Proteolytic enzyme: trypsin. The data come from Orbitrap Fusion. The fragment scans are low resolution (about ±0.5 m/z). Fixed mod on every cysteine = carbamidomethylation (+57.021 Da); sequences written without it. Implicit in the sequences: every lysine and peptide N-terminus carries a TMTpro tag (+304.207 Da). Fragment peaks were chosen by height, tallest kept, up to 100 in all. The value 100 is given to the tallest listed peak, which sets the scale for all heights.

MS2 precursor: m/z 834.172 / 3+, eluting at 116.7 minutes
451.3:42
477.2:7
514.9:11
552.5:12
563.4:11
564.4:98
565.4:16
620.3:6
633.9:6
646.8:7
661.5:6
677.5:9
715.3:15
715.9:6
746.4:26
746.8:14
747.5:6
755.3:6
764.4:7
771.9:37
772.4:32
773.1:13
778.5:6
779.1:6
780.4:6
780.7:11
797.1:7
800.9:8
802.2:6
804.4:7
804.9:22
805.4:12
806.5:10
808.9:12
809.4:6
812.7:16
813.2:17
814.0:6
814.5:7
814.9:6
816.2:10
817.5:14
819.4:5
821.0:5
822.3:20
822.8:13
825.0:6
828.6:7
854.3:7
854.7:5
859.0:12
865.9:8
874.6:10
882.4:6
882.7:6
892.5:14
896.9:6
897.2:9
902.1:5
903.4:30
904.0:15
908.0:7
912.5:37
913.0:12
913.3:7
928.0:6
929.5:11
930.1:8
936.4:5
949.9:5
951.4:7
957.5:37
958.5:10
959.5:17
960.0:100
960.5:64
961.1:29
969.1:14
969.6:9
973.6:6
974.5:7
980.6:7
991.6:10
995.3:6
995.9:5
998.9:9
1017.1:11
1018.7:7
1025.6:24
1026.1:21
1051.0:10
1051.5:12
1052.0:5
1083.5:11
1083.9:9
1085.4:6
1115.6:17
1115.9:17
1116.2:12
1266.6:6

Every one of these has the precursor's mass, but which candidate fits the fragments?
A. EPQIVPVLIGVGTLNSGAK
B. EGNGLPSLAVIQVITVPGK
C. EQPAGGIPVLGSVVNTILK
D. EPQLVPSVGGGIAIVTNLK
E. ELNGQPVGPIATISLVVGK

EQPAGGIPVLGSVVNTILK, listed as C.

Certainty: confident, 99%
Fragment assignments:
y1 451.3
y2 564.4
y3 677.5
y4 778.5
y5 892.5
y6 991.6
y12(2+) 772.4
b7 957.5
b10 1266.6
b14(2+) 804.9
b16(2+) 912.5
b17(2+) 969.1
y5-18 874.6
y6-18 973.6
b17-18(2+) 960.0
y2 M+1 565.4
b7 M+1 958.5